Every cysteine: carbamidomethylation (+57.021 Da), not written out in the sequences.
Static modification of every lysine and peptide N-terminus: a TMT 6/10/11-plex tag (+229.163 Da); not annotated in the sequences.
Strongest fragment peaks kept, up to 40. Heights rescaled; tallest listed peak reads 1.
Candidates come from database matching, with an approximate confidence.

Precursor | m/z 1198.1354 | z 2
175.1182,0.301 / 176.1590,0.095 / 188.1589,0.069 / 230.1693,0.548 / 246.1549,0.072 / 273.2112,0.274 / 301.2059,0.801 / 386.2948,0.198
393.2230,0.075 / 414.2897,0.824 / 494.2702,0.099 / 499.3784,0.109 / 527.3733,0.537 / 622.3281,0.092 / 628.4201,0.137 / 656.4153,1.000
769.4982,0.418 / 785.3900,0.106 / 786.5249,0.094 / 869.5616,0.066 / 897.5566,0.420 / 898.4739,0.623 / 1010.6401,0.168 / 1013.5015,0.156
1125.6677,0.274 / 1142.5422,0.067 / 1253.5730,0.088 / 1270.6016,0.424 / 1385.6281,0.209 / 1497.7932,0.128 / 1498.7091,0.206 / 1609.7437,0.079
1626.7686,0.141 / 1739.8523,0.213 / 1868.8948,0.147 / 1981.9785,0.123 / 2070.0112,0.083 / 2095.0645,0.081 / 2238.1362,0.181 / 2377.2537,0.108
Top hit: ALLELQLDQEDLYQTFAR, very strong, 99%
PTMs: only the fixed ones
Formula: C105[13C]4H172N25[15N]O34
Mass error: -3.0 ppm
Intensity explained: 94%
Bonds covered: 17 of 17
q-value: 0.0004
Measured neutral mass: 2394.256 Da
Fragment assignments:
175.1182,0.301 y(1) / 176.1590,0.095 n/a / 188.1589,0.069 n/a / 230.1693,0.548 tag ion / 246.1549,0.072 y(2) / 273.2112,0.274 a(1) / 301.2059,0.801 b(1) / 386.2948,0.198 a(2)
393.2230,0.075 y(3) / 414.2897,0.824 b(2) / 494.2702,0.099 y(4) / 499.3784,0.109 a(3) / 527.3733,0.537 b(3) / 622.3281,0.092 y(5) / 628.4201,0.137 a(4) / 656.4153,1.000 b(4)
769.4982,0.418 b(5) / 785.3900,0.106 y(6) / 786.5249,0.094 n/a / 869.5616,0.066 a(6) / 897.5566,0.420 b(6) / 898.4739,0.623 y(7) / 1010.6401,0.168 b(7) / 1013.5015,0.156 y(8)
1125.6677,0.274 b(8) / 1142.5422,0.067 y(9) / 1253.5730,0.088 y(10)-NH3 / 1270.6016,0.424 y(10) / 1385.6281,0.209 y(11) / 1497.7932,0.128 b(11) / 1498.7091,0.206 y(12) / 1609.7437,0.079 y(13)-NH3
1626.7686,0.141 y(13) / 1739.8523,0.213 y(14) / 1868.8948,0.147 y(15) / 1981.9785,0.123 y(16) / 2070.0112,0.083 n/a / 2095.0645,0.081 y(17) / 2238.1362,0.181 n/a / 2377.2537,0.108 n/a

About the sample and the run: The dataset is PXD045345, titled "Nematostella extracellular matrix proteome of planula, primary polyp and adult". The sample is from Nematostella vectensis. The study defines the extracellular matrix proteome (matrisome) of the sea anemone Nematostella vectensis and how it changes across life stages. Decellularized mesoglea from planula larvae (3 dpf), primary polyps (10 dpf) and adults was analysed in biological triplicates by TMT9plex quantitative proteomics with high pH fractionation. Experimental condition: material: decellularized mesoglea (extracellular matrix). The sample was digested using trypsin. Which instrument? Q Exactive.